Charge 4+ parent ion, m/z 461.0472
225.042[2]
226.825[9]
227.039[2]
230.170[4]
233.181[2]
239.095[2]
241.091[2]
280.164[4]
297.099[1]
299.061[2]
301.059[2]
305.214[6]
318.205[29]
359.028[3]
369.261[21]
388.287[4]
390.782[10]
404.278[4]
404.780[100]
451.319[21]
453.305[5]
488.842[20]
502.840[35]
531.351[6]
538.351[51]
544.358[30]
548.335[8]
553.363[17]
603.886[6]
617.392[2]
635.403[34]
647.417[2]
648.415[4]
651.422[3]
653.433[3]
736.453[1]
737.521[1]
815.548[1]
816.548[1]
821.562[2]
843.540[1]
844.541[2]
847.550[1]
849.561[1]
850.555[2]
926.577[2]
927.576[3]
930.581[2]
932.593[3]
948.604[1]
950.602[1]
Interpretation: (+304.21)-K(+304.21)APVTTPSK(+304.21) (near certain, 99%)
Formula: C65[13C]21H148N14[15N]6O22
Theoretical neutral mass: 1840.1604 Da
Error: -0.4 ppm
Matched intensity: 74%
Cleavages seen: 8 of 8
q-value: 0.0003
Source protein: Lipoprotein (Bd3199, Q6MIF9)
Position in protein: 113-121
Order taken from the database: none
Peak annotations: cleaved tag (305.21), y3²⁺ (318.21), b1²⁺ (369.26), b2²⁺ (404.78), y1 (451.32), b3²⁺ (453.31), b4²⁺ (502.84), y2 (538.35), b5-H2O²⁺ (544.36), b5²⁺ (553.36), b6²⁺ (603.89), y3-H2O (617.39), y3 (635.40), y4 (736.45), b1 (737.52)

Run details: Sample organism: Bdellovibrio bacteriovorus HD100. Sample conditions: strain: HD100 and K-12 MG1655; material: cell pellet; genotype: wild type; medium: Ca/HEPES buffer. Digestion was done with trypsin. Data acquired on Orbitrap Fusion Lumos.